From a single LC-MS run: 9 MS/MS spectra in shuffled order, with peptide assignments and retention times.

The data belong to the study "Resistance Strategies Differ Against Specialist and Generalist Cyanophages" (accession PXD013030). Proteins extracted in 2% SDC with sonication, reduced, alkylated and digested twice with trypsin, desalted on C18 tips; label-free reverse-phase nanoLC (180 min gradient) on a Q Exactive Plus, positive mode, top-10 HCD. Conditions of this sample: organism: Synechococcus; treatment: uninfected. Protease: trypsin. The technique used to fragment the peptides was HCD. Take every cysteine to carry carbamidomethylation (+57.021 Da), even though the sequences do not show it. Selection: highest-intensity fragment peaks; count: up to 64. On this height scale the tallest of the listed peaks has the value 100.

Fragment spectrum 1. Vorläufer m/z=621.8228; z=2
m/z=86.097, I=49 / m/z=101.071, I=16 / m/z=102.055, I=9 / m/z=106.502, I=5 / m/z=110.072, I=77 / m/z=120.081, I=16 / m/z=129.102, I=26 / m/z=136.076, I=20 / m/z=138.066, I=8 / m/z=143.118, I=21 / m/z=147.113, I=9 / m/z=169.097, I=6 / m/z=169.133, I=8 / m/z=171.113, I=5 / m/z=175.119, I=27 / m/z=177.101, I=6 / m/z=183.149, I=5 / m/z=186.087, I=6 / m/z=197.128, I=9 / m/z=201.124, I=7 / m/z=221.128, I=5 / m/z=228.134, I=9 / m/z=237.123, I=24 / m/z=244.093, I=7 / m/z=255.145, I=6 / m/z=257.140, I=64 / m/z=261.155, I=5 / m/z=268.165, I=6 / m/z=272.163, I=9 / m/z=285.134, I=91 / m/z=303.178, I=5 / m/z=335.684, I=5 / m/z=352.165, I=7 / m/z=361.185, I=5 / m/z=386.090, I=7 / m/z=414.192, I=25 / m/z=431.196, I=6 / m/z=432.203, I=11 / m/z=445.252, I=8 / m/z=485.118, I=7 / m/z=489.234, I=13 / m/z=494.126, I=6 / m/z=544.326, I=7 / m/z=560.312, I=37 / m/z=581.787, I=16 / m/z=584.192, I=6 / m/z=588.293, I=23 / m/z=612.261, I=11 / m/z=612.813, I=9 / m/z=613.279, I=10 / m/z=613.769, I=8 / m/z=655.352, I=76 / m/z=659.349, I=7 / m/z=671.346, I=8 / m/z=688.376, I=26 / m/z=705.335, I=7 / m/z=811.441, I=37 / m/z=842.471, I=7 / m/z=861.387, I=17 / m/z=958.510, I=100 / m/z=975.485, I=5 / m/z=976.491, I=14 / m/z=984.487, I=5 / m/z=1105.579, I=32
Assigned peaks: 110.072 [imm. H], 120.081 [imm. F], 169.097 [internal AP], 169.133 [internal VP-CO], 175.119 [y1], 197.128 [internal VP], 255.145 [y2-NH3], 257.140 [a2], 285.134 [b2], 352.165 [internal FFG], 414.192 [b3-H2O], 432.203 [b3], 588.293 [b5], 612.813 [p-H2O^2], 655.352 [y7], 811.441 [y9], 958.510 [y10], 1105.579 [y11]
Interpretation: HFFGVPGASAPR
Certainty: firm
Elution time: 106.9 minutes

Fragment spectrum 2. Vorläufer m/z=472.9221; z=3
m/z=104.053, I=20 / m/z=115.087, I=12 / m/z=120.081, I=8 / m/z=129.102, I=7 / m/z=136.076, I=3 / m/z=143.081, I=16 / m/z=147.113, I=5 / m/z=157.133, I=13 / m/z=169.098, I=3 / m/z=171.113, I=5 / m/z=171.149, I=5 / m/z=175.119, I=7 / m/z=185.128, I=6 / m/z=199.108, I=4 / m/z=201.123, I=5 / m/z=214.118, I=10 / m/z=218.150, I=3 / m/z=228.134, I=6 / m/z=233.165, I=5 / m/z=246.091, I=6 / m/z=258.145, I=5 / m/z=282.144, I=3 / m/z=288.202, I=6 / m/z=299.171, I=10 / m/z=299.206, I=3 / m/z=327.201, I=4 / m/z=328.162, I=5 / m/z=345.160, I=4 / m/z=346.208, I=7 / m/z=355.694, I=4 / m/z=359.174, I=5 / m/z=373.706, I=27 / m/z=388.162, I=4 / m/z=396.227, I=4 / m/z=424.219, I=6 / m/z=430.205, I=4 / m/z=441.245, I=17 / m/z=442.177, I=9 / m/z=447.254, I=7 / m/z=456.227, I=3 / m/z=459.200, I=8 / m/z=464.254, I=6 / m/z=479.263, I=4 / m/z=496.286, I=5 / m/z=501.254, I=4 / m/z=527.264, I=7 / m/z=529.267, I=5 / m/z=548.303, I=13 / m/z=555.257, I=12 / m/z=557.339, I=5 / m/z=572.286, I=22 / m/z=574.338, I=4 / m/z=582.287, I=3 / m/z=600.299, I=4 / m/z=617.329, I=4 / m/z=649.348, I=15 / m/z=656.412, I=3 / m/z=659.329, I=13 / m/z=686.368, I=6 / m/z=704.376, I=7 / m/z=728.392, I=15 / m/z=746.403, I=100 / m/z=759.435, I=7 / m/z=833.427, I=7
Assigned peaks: 104.053 [imm. M], 115.087 [a2], 129.102 [y1-H2O], 143.081 [b2], 147.113 [y1], 157.133 [internal AL-CO], 171.113 [internal PT-CO], 185.128 [internal AL], 199.108 [internal PT], 201.123 [y2-NH3], 214.118 [b3], 218.150 [y2], 228.134 [internal LN], 246.091 [internal NM], 299.171 [internal ALN], 299.206 [a4], 327.201 [b4], 345.160 [internal NMV], 346.208 [y4], 359.174 [internal LNM], 373.706 [y8^2], 424.219 [b5-NH3], 441.245 [b5], 447.254 [y5], 548.303 [y6], 555.257 [b6-NH3], 572.286 [b6], 649.348 [y7], 728.392 [y8-H2O], 746.403 [y8]
Interpretation: AAALNMVPTTTGAAK
Certainty: firm
Elution time: 107.2 minutes

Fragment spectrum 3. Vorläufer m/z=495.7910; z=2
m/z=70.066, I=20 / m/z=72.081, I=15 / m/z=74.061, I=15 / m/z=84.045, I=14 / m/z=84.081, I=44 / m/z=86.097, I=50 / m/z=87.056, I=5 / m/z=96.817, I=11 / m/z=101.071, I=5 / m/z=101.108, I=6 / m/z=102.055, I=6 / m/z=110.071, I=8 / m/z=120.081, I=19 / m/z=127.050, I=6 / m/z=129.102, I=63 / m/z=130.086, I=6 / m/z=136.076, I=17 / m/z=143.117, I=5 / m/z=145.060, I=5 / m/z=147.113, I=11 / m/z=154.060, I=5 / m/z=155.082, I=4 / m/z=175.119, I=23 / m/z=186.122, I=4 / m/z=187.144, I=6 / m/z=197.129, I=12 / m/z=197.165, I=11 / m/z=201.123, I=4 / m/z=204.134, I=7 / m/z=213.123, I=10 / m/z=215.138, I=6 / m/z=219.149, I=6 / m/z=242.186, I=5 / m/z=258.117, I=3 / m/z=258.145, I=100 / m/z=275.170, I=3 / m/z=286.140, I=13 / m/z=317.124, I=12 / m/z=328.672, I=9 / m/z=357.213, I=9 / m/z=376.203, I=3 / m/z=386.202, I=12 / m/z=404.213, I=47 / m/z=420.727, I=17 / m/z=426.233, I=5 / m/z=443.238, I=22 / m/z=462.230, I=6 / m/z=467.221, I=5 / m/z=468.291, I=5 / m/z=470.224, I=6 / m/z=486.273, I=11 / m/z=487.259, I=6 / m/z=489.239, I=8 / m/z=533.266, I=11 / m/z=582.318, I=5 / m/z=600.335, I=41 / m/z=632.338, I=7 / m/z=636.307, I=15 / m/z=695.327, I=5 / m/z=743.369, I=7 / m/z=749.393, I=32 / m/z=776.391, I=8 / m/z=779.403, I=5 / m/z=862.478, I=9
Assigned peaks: 84.045 [imm. Q-NH3], 84.081 [imm. K-NH3], 86.097 [imm. L/I], 101.071 [imm. Q], 101.108 [a1], 120.081 [imm. F], 175.119 [y1], 242.186 [b2], 489.239 [y4], 636.307 [y5], 749.393 [y6], 862.478 [y7]
Interpretation: KIIFAQDR
Certainty: firm
Elution time: 67.4 minutes

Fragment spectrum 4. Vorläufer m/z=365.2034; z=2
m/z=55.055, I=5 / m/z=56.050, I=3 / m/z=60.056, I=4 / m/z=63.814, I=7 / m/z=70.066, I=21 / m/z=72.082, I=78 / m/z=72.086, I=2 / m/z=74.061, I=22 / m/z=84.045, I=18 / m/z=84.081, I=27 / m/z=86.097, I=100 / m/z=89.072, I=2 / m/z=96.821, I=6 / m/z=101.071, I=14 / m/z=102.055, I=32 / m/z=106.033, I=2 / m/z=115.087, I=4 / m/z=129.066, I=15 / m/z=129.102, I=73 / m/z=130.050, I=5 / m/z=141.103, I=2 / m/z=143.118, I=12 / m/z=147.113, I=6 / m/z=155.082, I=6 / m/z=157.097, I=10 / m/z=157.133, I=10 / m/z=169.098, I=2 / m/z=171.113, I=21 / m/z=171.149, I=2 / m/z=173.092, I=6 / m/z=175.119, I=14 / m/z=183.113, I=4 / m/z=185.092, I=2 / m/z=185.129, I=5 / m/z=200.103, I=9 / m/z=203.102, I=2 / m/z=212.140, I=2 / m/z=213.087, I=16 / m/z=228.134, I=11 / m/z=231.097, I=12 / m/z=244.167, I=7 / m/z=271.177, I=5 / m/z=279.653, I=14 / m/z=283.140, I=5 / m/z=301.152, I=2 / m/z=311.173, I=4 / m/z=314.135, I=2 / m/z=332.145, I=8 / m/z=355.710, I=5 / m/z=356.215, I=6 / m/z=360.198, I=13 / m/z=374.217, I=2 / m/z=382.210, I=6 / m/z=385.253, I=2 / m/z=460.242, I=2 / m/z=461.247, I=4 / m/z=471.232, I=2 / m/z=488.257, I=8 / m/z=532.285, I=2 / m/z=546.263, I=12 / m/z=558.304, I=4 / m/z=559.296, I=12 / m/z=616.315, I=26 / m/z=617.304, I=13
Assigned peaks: 84.045 [imm. Q-NH3], 86.097 [imm. L/I], 101.071 [imm. Q], 143.118 [a2], 171.113 [b2], 175.119 [y1], 360.198 [y3], 471.232 [y4-NH3], 488.257 [y4], 559.296 [y5], 616.315 [y6]
Interpretation: LGAQGQR
Certainty: firm
Elution time: 40.2 minutes

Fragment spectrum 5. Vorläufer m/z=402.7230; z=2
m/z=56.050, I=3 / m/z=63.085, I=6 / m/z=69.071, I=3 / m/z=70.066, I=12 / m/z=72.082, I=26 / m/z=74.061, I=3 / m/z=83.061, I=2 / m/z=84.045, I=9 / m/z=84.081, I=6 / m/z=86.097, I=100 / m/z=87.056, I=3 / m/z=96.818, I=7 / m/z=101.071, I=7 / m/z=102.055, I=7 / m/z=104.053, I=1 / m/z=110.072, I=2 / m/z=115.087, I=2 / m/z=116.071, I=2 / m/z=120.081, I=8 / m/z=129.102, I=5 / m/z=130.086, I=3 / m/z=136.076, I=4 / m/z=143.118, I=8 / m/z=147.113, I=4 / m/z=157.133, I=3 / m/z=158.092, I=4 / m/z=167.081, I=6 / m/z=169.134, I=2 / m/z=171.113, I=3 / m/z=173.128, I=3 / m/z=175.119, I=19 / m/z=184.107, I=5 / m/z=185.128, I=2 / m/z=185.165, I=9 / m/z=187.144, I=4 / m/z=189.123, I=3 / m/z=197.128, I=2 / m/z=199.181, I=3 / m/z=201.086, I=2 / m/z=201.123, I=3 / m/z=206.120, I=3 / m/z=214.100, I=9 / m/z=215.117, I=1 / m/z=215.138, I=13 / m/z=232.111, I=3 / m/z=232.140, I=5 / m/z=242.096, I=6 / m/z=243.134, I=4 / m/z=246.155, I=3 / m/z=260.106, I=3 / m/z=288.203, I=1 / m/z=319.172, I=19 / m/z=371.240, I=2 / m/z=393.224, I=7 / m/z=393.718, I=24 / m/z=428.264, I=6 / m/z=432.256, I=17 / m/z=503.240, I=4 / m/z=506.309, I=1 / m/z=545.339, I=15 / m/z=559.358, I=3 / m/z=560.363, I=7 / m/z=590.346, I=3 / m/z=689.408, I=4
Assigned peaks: 84.045 [imm. Q-NH3], 86.097 [imm. L/I], 101.071 [a1], 104.053 [imm. M], 158.092 [y1-NH3], 173.128 [internal LS-CO], 175.119 [y1], 201.123 [internal LS], 215.117 [y2-NH3], 232.111 [a2], 232.140 [y2], 242.096 [b2-H2O], 260.106 [b2], 319.172 [y3], 393.718 [p-H2O^2], 432.256 [y4], 545.339 [y5]
Interpretation: QMLLSGR
Certainty: firm
Elution time: 71.4 minutes

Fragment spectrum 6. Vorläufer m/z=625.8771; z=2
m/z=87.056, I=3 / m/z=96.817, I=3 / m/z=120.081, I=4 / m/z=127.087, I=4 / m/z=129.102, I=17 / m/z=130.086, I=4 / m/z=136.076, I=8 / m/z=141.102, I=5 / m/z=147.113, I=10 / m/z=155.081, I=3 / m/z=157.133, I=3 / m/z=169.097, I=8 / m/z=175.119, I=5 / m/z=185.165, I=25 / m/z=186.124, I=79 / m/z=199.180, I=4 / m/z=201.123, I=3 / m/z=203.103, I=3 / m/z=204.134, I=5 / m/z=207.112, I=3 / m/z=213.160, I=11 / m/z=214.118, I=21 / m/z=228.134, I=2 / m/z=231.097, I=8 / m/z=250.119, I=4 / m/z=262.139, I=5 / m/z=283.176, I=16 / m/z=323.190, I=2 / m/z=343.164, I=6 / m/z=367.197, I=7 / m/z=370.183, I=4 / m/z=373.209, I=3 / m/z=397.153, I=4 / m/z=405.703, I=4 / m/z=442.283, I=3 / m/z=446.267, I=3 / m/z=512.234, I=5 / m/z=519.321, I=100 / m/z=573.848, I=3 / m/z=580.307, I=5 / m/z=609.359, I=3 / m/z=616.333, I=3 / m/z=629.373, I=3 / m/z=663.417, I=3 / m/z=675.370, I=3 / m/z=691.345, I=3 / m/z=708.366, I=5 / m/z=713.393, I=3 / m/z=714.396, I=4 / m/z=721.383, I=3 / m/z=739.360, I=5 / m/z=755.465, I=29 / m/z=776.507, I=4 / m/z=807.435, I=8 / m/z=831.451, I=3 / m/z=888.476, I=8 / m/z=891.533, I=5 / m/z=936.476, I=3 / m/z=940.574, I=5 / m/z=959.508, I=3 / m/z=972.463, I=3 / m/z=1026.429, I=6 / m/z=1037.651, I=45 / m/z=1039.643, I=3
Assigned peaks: 87.056 [a1], 127.087 [internal PG-CO], 129.102 [y1-H2O], 130.086 [y1-NH3], 147.113 [y1], 155.081 [internal PG], 186.124 [a2], 214.118 [b2], 262.139 [y2], 283.176 [a3], 442.283 [y8^2], 519.321 [y10^2], 609.359 [internal PGLLLD], 755.465 [y7], 940.574 [y9]
Interpretation: NVPGKPGLLLDK
Certainty: firm
Elution time: 99.5 minutes

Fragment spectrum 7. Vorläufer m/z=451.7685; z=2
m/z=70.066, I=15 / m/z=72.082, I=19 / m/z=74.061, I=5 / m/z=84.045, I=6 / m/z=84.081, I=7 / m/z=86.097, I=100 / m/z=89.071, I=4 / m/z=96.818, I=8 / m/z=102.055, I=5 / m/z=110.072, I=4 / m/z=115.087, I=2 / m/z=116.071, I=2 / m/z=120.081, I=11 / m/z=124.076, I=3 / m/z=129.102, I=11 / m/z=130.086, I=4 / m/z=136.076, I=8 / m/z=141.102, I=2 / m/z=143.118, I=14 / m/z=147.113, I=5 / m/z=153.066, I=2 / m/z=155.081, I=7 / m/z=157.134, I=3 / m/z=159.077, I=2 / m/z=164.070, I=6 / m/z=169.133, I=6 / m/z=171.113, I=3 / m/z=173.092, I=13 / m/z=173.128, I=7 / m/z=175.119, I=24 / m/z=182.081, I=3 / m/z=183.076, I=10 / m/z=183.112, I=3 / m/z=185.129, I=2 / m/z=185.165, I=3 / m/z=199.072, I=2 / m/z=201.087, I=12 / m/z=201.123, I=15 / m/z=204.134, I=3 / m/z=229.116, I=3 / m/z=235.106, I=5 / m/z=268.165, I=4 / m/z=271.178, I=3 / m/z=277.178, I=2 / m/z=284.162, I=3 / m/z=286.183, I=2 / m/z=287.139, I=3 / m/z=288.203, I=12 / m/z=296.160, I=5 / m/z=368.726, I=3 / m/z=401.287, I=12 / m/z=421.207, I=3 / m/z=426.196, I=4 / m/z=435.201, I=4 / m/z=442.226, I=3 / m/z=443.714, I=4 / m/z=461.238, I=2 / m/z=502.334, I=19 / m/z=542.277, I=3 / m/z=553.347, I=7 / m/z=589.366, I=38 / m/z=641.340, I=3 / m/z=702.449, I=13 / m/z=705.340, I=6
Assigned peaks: 74.061 [imm. T], 84.045 [imm. E-H2O], 86.097 [imm. L/I], 102.055 [a1], 157.134 [internal AL-CO], 173.092 [a2], 173.128 [internal LS-CO], 175.119 [y1], 183.076 [b2-H2O], 183.112 [internal LS-H2O], 185.129 [internal AL], 201.087 [b2], 201.123 [internal LS], 271.178 [y2-NH3], 286.183 [y5-H2O^2], 288.203 [y2], 296.160 [b3-H2O], 401.287 [y3], 502.334 [y4], 589.366 [y5], 702.449 [y6]
Interpretation: EALSTLLR
Certainty: firm
Elution time: 128.5 minutes

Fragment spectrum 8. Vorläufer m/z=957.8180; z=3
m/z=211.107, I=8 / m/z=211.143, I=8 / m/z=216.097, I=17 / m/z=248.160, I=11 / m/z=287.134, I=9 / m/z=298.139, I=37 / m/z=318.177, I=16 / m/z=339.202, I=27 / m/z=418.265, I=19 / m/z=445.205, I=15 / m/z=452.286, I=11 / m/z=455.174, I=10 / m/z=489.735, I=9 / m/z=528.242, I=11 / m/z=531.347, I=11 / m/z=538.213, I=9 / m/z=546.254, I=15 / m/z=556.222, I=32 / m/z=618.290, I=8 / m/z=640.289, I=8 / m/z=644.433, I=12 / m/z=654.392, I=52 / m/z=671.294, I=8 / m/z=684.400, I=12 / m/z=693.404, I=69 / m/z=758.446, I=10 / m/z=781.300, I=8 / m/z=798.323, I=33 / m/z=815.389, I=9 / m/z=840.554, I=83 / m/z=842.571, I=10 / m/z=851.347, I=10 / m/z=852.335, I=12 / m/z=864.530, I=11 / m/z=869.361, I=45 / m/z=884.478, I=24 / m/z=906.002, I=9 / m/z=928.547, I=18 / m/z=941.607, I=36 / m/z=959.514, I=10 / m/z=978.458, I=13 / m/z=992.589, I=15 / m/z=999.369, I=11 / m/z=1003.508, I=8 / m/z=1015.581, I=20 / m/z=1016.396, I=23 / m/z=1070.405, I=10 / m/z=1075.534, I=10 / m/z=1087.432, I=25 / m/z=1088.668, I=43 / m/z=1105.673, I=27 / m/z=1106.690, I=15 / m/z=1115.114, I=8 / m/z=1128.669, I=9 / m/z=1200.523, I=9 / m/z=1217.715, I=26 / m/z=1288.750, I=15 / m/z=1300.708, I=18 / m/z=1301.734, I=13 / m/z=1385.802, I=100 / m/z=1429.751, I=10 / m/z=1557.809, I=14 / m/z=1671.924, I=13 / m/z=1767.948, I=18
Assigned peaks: 211.107 [b2], 216.097 [internal TN], 248.160 [y2], 287.134 [internal TGGA], 298.139 [internal PAE], 418.265 [y4], 445.205 [internal PAEF], 455.174 [b4], 531.347 [y5], 538.213 [b5-H2O], 546.254 [internal PAEFT], 556.222 [b5], 644.433 [y6], 684.400 [y13-H2O^2], 693.404 [y13^2], 781.300 [b7-NH3], 798.323 [b7], 840.554 [y8], 851.347 [b8-H2O], 852.335 [b8-NH3], 869.361 [b8], 941.607 [y9], 999.369 [b9-NH3], 1016.396 [b9], 1070.405 [b10-NH3], 1087.432 [b10], 1088.668 [y10], 1200.523 [b11], 1217.715 [y11], 1288.750 [y12], 1385.802 [y13], 1671.924 [y17]
Interpretation: (pyro)-QVEDTNQAM(ox)AITGGAPAEFTPVLLGITK
Certainty: firm
Elution time: 226.7 minutes

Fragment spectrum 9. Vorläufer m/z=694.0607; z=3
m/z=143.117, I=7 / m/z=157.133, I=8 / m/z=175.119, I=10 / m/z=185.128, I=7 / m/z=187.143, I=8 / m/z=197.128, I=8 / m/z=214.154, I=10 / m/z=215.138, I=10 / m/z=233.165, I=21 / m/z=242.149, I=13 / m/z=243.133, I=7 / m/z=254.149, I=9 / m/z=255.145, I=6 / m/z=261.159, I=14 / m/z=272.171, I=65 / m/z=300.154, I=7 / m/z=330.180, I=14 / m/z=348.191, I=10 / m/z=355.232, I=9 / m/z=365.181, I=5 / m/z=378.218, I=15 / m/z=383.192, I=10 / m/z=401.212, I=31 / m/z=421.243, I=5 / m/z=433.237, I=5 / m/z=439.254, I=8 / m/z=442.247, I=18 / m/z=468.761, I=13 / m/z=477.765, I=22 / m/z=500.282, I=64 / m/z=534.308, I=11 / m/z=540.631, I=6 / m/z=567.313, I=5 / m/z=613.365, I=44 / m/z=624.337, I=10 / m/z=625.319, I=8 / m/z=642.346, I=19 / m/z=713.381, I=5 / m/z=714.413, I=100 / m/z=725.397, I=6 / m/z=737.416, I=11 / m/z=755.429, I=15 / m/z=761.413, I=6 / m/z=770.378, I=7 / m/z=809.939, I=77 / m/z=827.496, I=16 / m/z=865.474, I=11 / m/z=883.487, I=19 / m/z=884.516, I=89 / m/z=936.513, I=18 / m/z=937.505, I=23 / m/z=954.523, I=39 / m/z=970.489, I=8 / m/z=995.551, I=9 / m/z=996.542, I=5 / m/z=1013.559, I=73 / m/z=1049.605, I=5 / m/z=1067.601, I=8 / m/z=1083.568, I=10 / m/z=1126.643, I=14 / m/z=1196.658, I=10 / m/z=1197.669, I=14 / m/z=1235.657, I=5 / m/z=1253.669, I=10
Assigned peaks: 157.133 [internal AI-CO], 175.119 [y1], 185.128 [internal AI], 187.143 [internal LT-CO], 197.128 [internal LT-H2O], 214.154 [a2], 215.138 [internal LT], 242.149 [b2], 243.133 [internal IE], 255.145 [y2-NH3], 272.171 [y2], 300.154 [internal EGL], 355.232 [b3], 401.212 [y3], 439.254 [b4-NH3], 500.282 [y4], 567.313 [b5-H2O], 613.365 [y5], 624.337 [b6-H2O], 625.319 [b6-NH3], 642.346 [b6], 714.413 [y6], 737.416 [b7-H2O], 755.429 [b7], 827.496 [y7], 865.474 [b8-H2O], 883.487 [b8], 884.516 [y8], 936.513 [b9-H2O], 954.523 [b9], 995.551 [y9-H2O], 996.542 [y9-NH3], 1013.559 [y9], 1049.605 [b10-H2O], 1067.601 [b10], 1126.643 [y10], 1196.658 [b11], 1197.669 [b11+i], 1235.657 [b12-H2O], 1253.669 [b12]
Interpretation: QLLTEGLQAIEGITLVEPR
Certainty: firm
Elution time: 226.8 minutes